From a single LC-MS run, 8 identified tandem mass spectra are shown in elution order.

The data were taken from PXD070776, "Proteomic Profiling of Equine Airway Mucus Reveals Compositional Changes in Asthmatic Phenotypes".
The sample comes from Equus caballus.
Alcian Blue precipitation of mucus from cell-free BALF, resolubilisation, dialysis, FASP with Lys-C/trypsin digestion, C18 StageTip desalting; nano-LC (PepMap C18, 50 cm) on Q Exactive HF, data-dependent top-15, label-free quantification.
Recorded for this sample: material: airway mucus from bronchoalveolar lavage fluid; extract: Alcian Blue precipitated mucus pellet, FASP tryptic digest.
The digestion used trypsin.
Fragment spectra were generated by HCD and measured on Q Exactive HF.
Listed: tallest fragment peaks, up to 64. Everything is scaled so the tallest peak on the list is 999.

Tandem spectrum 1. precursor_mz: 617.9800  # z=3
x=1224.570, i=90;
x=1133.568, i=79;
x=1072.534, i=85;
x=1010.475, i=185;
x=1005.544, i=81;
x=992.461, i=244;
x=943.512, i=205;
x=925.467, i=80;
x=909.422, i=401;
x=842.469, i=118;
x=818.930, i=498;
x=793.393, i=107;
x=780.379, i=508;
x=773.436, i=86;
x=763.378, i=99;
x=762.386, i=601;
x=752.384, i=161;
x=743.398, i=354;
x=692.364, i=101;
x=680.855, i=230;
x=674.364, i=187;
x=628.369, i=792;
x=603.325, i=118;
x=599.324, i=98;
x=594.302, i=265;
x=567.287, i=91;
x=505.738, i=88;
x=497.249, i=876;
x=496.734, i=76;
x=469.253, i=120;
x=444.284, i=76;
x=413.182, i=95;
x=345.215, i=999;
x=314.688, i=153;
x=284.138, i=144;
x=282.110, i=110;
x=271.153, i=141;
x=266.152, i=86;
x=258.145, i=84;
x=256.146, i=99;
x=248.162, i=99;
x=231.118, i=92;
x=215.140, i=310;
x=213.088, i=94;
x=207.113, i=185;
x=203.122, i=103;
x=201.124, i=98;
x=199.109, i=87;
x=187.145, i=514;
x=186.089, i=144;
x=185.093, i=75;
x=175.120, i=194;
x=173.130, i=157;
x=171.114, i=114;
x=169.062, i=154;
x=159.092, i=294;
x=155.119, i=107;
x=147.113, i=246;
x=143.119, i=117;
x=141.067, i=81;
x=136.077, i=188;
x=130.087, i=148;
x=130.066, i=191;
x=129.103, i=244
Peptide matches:
1. RNPEPWETVDPSVPTK	0.99
Calculated mass: 1850.9163 Da
Share of listed intensity explained: 60%
Bonds covered: 12 of 15
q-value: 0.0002
Fragment matches:
ion	m/z
y3	345.22
b4	497.25
y6	628.37
b6	780.38
b7	909.42
y7	743.40
imm. W	159.09
b5	594.30
y1	147.11
y1-H2O	129.10
b8-H2O	992.46
y9	943.51
b8	1010.48
a6	752.38
internal TV-CO	173.13
y6^2	314.69
y1-NH3	130.09
internal PW	284.14
b2	271.15
a4	469.25
y8	842.47
internal PT-CO	171.11
internal PW-CO	256.15
y2	248.16
internal TV	201.12
internal EPW	413.18
internal DP	213.09
b10	1224.57
b8^2	505.74
internal PT	199.11
y4	444.28
b8-H2O^2	496.73
internal PS	185.09

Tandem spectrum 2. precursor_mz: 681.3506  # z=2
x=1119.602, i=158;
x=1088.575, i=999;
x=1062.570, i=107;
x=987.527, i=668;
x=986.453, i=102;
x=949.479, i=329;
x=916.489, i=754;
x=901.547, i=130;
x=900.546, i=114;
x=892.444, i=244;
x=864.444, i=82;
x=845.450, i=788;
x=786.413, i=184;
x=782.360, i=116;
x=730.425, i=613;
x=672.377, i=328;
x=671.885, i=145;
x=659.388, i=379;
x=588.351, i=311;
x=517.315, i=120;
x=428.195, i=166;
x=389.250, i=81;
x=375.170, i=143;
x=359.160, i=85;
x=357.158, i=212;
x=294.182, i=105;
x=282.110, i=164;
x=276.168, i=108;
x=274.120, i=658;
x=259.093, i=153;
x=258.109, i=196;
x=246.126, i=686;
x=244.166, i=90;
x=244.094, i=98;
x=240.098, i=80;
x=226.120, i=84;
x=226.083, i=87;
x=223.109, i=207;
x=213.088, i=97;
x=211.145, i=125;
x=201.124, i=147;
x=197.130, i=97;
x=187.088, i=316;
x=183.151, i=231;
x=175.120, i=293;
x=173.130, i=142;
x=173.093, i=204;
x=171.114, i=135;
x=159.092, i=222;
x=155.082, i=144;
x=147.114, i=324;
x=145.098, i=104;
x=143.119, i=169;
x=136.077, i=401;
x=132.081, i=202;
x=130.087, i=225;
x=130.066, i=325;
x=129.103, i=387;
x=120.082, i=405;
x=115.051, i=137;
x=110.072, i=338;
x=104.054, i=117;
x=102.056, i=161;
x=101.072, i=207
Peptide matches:
1. SWTAADAAAQITR	0.99
Calculated mass: 1360.6735 Da
Share of listed intensity explained: 52%
Bonds covered: 11 of 12
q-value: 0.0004
Fragment matches:
ion	m/z
y11	1088.58
y8	845.45
y9	916.49
a2	246.13
y10	987.53
b2	274.12
y7	730.43
y6	659.39
y5	588.35
y1	175.12
imm. W	159.09
b3-H2O	357.16
imm. Q	101.07
internal TA	173.09
internal AAD	258.11
b4-H2O	428.20
internal TA-H2O	155.08
b3	375.17
y4	517.32
y2	276.17
internal TA-CO	145.10
internal TAAD	359.16
y3	389.25

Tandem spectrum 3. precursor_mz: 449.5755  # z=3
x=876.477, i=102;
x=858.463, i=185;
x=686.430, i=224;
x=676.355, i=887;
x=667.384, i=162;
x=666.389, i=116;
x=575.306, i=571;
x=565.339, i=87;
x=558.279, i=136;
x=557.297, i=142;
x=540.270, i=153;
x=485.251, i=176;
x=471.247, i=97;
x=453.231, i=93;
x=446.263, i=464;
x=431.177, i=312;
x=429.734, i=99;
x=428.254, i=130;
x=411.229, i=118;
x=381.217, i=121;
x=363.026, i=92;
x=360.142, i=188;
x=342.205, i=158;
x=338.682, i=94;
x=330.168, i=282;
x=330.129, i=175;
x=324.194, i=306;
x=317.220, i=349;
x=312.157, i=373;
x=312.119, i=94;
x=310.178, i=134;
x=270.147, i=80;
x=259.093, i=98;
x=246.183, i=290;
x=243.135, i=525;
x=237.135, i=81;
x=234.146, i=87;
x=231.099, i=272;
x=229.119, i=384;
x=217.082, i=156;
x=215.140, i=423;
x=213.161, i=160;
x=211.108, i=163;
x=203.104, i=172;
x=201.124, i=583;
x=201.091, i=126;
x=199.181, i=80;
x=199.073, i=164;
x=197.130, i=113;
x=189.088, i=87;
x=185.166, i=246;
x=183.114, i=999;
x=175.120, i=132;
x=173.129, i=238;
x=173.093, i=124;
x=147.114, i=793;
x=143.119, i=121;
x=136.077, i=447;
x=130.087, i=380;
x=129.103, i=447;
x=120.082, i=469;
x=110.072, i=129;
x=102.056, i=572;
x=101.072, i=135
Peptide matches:
1. EVLESLTEEAVK	0.99
Calculated mass: 1345.6977 Da
Share of listed intensity explained: 69%
Bonds covered: 10 of 11
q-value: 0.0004
Taxon: Equus caballus
Fragment matches:
ion	m/z
y6	676.36
y1	147.11
a2	201.12
a1	102.06
y5	575.31
internal LE	243.14
y4	446.26
y1-H2O	129.10
internal LT	215.14
b2	229.12
y1-NH3	130.09
y3	317.22
internal TEEA	431.18
b3-H2O	324.19
y2	246.18
y6-NH3^2	330.17
internal TE	231.10
internal VL-CO	185.17
internal TEE	360.14
y8-H2O	858.46
internal EEA	330.13
internal TE-CO	203.10
internal ES-H2O	199.07
b2-H2O	211.11
internal VL	213.16
b3	342.21
internal ES	217.08
b5-H2O	540.27
y5-H2O	557.30
b5	558.28
y4-H2O	428.25
internal LT-H2O	197.13
y8	876.48
y8-H2O^2	429.73
internal EE	259.09
b4	471.25
internal EEA-H2O	312.12
y6^2	338.68
internal ES-CO	189.09

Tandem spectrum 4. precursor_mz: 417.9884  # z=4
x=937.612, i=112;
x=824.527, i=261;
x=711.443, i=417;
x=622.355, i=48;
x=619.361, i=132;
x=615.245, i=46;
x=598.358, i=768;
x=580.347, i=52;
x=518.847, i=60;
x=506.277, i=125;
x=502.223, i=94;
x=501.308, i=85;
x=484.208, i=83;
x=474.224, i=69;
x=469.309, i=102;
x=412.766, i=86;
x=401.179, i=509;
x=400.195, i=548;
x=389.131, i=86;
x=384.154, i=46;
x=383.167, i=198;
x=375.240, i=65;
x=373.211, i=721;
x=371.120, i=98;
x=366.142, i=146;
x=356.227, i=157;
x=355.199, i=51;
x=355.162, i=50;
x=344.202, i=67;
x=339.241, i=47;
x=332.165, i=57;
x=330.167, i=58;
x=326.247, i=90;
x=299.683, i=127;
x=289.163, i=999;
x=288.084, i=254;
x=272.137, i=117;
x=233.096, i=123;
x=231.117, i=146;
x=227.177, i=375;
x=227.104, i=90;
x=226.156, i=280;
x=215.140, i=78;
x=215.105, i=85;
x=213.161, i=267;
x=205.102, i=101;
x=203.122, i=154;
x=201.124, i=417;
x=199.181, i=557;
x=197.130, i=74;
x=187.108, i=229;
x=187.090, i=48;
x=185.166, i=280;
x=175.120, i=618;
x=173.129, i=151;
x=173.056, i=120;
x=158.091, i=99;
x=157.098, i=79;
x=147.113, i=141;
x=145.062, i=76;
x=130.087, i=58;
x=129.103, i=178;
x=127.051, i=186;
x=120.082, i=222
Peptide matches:
1. GDDITMVLILPKPEK	0.99
Calculated mass: 1667.9168 Da
Share of listed intensity explained: 37%
Bonds covered: 10 of 14
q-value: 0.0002
Taxon: Equus caballus
Fragment matches:
ion	m/z
y5	598.36
y3	373.21
y6	711.44
y7	824.53
b3	288.08
y3^2	187.11
y1-H2O	129.10
y6^2	356.23
y1	147.11
y5^2	299.68
b2	173.06
y8	937.61
y8^2	469.31
internal VLI	326.25
y7^2	412.77
y4	501.31
b5-H2O	484.21
a2	145.06
internal MVL	344.20
y9^2	518.85
y1-NH3	130.09
internal DIT	330.17
internal TMV	332.17
y5-H2O	580.35
y3-H2O	355.20
internal LPK	339.24
b6-H2O	615.25

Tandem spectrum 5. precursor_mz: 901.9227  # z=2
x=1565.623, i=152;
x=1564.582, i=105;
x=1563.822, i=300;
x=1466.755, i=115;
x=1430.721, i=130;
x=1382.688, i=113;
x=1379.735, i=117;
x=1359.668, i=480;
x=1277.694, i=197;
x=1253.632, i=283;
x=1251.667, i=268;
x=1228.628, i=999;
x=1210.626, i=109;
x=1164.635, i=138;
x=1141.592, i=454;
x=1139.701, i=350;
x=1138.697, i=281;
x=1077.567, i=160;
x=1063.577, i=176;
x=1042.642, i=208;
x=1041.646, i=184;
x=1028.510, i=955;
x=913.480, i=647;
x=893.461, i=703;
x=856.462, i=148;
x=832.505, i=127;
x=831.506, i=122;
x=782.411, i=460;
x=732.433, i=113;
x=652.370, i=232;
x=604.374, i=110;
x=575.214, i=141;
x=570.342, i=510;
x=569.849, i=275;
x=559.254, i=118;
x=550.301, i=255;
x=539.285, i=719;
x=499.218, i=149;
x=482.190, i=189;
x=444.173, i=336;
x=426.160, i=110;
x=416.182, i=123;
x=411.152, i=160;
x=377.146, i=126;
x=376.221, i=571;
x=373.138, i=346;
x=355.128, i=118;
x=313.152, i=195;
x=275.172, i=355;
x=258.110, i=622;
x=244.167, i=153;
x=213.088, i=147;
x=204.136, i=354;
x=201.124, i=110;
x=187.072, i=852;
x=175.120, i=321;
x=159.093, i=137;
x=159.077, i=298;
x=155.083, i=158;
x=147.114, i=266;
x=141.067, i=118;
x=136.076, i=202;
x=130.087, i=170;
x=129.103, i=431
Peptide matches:
1. GEADAMSLDGGFIYTAGK	0.99
Calculated mass: 1801.8193 Da
Share of listed intensity explained: 59%
Bonds covered: 15 of 17
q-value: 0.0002
Taxon: Equus caballus
Fragment matches:
ion	m/z
y12	1228.63
y10	1028.51
b2	187.07
y5	539.29
y9	913.48
b3	258.11
y4	376.22
y13	1359.67
y7-NH3	782.41
y11	1141.59
y1-H2O	129.10
y3	275.17
y2	204.14
b4	373.14
b5	444.17
a2	159.08
y1	147.11
y6	652.37
imm. Y	136.08
y1-NH3	130.09
y8	856.46
b6	575.21
internal DGGF	377.15
a5	416.18
b4-H2O	355.13
internal SL	201.12
b5-H2O	426.16
y12-H2O	1210.63

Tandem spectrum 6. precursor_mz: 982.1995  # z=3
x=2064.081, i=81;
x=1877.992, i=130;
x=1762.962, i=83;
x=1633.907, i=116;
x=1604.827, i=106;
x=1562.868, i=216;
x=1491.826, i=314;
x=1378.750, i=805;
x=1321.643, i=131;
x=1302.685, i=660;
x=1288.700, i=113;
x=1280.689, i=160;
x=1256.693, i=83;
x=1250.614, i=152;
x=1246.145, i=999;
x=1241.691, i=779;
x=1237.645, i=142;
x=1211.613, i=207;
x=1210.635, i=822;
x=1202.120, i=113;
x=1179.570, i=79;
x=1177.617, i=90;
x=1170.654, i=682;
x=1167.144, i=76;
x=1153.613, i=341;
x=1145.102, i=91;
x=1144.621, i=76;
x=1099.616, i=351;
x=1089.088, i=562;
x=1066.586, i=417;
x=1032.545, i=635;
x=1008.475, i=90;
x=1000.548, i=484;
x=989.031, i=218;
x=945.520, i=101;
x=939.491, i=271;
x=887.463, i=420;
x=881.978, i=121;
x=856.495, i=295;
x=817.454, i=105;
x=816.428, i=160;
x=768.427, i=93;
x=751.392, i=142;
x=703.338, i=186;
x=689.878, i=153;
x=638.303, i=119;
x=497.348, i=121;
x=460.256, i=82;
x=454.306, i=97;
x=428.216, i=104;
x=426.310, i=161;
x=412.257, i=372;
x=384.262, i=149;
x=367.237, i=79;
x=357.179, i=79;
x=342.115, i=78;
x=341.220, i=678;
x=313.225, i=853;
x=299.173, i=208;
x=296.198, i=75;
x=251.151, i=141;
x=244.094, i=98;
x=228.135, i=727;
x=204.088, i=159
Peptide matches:
1. IGGILANELSVDEAALHAAVIAINEAVDR	0.99
Calculated mass: 2943.5665 Da
Share of listed intensity explained: 82%
Bonds covered: 22 of 28
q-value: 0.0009
Taxon: Equus caballus
Fragment matches:
ion	m/z
y24^2	1246.15
a4	313.23
y23^2	1210.64
y13	1378.75
y12	1241.69
b3	228.14
y11	1170.65
b4	341.22
y25^2	1302.69
y20^2	1032.55
y21^2	1089.09
y9	1000.55
y8	887.46
internal ILAN	412.26
y10	1099.62
y22^2	1153.61
y14	1491.83
y18^2	939.49
y19^2	989.03
y15	1562.87
internal LAN	299.17
y6	703.34
a5	426.31
y7	816.43
y13^2	689.88
b8-NH3	751.39
y24-NH3^2	1237.65
internal LH	251.15
y18	1877.99
y17^2	881.98
y16	1633.91
y23-NH3^2	1202.12
y16^2	817.45
internal LANE	428.22
internal NE	244.09
b5	454.31
b8	768.43
y22-NH3^2	1145.10
y17	1762.96
y4	460.26
y20	2064.08
internal NEL	357.18

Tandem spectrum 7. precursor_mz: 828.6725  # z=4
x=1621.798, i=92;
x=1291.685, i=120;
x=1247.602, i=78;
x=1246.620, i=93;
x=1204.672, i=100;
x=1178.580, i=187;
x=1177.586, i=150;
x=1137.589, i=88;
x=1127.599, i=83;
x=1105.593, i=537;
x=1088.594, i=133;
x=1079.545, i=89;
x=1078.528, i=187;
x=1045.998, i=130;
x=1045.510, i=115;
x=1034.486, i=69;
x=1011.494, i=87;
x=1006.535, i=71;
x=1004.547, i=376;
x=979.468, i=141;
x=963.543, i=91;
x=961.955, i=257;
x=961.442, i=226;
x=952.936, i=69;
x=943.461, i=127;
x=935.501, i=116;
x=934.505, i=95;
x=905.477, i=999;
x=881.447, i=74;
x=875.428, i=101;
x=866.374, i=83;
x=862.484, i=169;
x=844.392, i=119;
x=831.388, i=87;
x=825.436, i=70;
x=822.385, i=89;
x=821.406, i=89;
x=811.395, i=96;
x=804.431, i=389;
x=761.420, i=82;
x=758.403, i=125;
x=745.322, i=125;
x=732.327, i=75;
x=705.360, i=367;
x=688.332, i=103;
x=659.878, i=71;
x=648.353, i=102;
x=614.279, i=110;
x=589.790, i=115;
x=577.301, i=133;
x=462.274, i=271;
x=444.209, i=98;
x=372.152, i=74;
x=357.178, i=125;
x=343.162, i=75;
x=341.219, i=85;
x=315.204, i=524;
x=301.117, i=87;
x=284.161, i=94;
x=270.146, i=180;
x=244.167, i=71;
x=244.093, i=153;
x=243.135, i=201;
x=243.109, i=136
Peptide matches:
1. LENQEMVVLEAHEVQGDVSVTVTVQDFPAK	0.99
Calculated mass: 3310.6391 Da
Share of listed intensity explained: 60%
Bonds covered: 18 of 29
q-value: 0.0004
Taxon: Equus caballus
Fragment matches:
ion	m/z
y8	905.48
y10	1105.59
y3	315.20
y7	804.43
y9	1004.55
y6	705.36
y4	462.27
b2	243.14
internal EN	244.09
internal NQ	243.11
y5	577.30
b19-NH3^2	1046.00
b8	943.46
b6	745.32
b3	357.18
y12	1291.69
b7	844.39
b19-H2O^2	1045.51
b5	614.28
y6-NH3	688.33
b15^2	875.43
y11	1204.67
internal TVQD	444.21
b14^2	811.40
b14	1621.80
internal QGD	301.12
internal VQD	343.16
internal ENQ	372.15
b17-NH3^2	952.94

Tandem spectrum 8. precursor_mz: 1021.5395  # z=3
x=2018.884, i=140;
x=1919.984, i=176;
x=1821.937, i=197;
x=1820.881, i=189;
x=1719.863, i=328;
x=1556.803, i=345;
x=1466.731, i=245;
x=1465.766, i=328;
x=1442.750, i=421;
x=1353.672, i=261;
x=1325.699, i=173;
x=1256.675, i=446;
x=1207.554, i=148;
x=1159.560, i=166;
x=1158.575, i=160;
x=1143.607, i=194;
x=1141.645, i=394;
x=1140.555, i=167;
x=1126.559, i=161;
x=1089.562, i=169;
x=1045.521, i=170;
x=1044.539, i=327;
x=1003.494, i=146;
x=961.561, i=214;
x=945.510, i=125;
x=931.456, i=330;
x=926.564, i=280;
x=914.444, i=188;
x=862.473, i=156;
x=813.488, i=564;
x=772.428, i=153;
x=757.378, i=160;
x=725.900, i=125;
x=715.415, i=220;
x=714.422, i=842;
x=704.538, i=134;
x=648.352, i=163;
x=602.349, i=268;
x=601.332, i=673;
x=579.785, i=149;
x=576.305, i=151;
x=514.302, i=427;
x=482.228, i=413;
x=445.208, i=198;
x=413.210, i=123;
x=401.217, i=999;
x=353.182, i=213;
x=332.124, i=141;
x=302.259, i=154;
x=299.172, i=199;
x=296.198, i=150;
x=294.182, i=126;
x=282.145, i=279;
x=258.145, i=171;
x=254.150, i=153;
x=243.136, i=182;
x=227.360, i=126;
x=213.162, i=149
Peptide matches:
1. QAVAELDFGLVVTYNWDSQLVLSLPER	0.99
Calculated mass: 3061.5761 Da
Share of listed intensity explained: 59%
Bonds covered: 15 of 26
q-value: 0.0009
Taxon: Equus caballus
Fragment matches:
ion	m/z
y3	401.22
y6	714.42
y5	601.33
y7	813.49
y11	1256.68
y4	514.30
y12	1442.75
b5-NH3	482.23
y10	1141.65
y13	1556.80
b9	931.46
y14	1719.86
b10	1044.54
y8	926.56
b3-NH3	282.15
b4-NH3	353.18
b3	299.17
b11	1143.61
internal EL	243.14
y16	1919.98
b13-H2O	1325.70
b11-NH3	1126.56
internal LV	213.16